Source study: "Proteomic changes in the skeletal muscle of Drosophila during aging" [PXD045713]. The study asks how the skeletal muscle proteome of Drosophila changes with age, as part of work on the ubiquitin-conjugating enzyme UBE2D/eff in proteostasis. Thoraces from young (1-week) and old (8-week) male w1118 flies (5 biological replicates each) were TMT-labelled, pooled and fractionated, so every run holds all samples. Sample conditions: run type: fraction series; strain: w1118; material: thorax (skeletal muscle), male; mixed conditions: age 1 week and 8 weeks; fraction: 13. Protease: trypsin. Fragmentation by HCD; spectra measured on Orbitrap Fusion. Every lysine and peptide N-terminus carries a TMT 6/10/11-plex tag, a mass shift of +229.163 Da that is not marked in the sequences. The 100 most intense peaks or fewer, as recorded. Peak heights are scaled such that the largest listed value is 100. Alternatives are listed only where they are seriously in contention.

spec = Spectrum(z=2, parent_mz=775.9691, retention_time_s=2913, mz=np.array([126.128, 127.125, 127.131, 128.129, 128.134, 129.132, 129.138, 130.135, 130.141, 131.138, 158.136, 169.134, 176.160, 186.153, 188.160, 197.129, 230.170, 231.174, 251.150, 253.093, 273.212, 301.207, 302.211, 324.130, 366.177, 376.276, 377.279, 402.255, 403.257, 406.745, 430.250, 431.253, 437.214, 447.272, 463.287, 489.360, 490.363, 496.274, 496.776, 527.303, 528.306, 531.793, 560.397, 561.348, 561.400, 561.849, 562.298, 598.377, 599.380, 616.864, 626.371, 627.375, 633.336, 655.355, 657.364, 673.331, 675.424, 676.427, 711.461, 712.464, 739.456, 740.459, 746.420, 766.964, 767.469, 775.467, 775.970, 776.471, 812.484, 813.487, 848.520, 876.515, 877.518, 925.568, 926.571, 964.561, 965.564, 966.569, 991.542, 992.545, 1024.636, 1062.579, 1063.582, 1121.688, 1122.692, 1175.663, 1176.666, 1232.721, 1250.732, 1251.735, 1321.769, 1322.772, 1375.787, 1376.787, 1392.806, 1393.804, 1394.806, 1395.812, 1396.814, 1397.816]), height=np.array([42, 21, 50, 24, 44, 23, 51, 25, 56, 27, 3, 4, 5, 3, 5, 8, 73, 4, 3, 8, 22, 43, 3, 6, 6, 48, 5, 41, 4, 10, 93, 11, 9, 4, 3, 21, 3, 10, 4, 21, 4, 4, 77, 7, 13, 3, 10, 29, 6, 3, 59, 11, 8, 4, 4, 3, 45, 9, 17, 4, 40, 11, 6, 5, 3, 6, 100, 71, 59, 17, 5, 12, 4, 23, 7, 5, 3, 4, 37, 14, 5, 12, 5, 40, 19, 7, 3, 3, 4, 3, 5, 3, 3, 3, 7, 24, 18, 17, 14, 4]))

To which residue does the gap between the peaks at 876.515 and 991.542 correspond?
The step is 115.027; aspartate (D) has residue mass 115.027 and matches it.

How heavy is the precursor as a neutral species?
1549.924 Da [(m/z − 1.00728) × 2].

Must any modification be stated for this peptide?
None.

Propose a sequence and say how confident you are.
AEPVIHDALK
Conf.: very high, 99%
Lower-ranked matches: none

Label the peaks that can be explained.
376.276 -> y1, 489.360 -> y2, 560.397 -> y3, 675.424 -> y4, 812.484 -> y5, 406.745 -> y5++, 925.568 -> y6, 463.287 -> y6++, 1024.636 -> y7, 1121.688 -> y8, 561.348 -> y8++, 1250.732 -> y9, 301.207 -> b1, 430.250 -> b2, 527.303 -> b3, 626.371 -> b4, 739.456 -> b5, 876.515 -> b6, 991.542 -> b7, 496.274 -> b7++, 1062.579 -> b8, 531.793 -> b8++, 1175.663 -> b9, 1232.721 -> y9-H2O, 616.864 -> y9-H2O++, 273.212 -> a1, 402.255 -> a2, 598.377 -> a4, 711.461 -> a5, 848.520 -> a6, 766.964 -> parent-H2O++, 775.970 -> parent++, 169.134 -> internal-PV-CO, 197.129 -> internal-PV, 251.150 -> internal-IH, 253.093 -> internal-HD, 324.130 -> internal-HDA, 366.177 -> internal-IHD, 437.214 -> internal-IHDA, 447.272 -> internal-PVIH, 562.298 -> internal-PVIHD, 633.336 -> internal-PVIHDA, 230.170 -> whole tag, 126.128 -> reporter, 127.125 -> reporter, 127.131 -> reporter, 128.129 -> reporter, 128.134 -> reporter, 129.132 -> reporter, 129.138 -> reporter, 130.135 -> reporter, 130.141 -> reporter, 131.138 -> reporter, 231.174 -> whole tag isotope, 302.211 -> b1 isotope, 377.279 -> y1 isotope, 403.257 -> a2 isotope, 431.253 -> b2 isotope, 490.363 -> y2 isotope, 496.776 -> b7++ isotope, 528.306 -> b3 isotope, 561.400 -> y3 isotope, 561.849 -> y8++ isotope, 599.380 -> a4 isotope, 627.375 -> b4 isotope, 676.427 -> y4 isotope, 712.464 -> a5 isotope, 740.459 -> b5 isotope, 767.469 -> parent-H2O++ isotope, 776.471 -> parent++ isotope, 813.487 -> y5 isotope, 877.518 -> b6 isotope, 926.571 -> y6 isotope, 992.545 -> b7 isotope, 1063.582 -> b8 isotope, 1122.692 -> y8 isotope, 1176.666 -> b9 isotope, 1251.735 -> y9 isotope

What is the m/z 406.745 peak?
Ion: y5++. m/z: 406.745. Corresponds to the last 5 residues (HDALK), charge 2+.

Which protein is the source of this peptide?
Thioredoxin domain-containing protein 17 (cl, Q9VMQ9), residues 49 to 58.

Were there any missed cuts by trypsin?
No.